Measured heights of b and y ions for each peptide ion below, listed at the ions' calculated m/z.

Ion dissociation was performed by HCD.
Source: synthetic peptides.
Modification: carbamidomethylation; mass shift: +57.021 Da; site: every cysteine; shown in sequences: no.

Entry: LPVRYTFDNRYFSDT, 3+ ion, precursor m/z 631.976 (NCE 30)
BEGIN PEAKS
- [120.066,688] "y1"
- [211.144,89] "b2"
- [235.092,206] "y2"
- [322.124,51] "y3"
- [631.836,473] "b10 2+"
- [713.367,137] "b11 2+"
- [786.902,229] "b12 2+"
- [792.857,52] "y12 2+"
- [830.418,338] "b13 2+"
- [842.392,209] "y13 2+"
- [887.931,1000] "b14 2+"
- [890.918,855] "y14 2+"
- [902.400,200] "y7"
- [992.520,225] "b8"
- [1017.427,133] "y8"
END PEAKS

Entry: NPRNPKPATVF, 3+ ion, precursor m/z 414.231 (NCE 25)
BEGIN PEAKS
- [166.086,1000] "y1"
- [265.155,39] "y2"
- [354.201,20] "b6 2+"
- [368.204,51] "b3"
- [438.246,47] "b8 2+"
- [482.247,113] "b4"
- [488.770,295] "b9 2+"
- [515.296,88] "y9 2+"
- [534.292,15] "y5"
- [538.304,416] "b10 2+"
- [579.300,49] "b5"
- [707.395,190] "b6"
END PEAKS

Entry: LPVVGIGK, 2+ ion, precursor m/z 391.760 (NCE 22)
BEGIN PEAKS
- [147.113,8] "y1"
- [204.134,17] "y2"
- [211.144,76] "b2"
- [286.692,11] "y6 2+"
- [310.213,25] "b3"
- [317.218,6] "y3"
- [335.218,1000] "y7 2+"
- [374.240,57] "y4"
- [409.281,12] "b4"
- [466.302,12] "b5"
- [473.308,107] "y5"
- [572.377,213] "y6"
- [579.386,6] "b6"
- [636.408,2] "b7"
- [669.429,287] "y7"
END PEAKS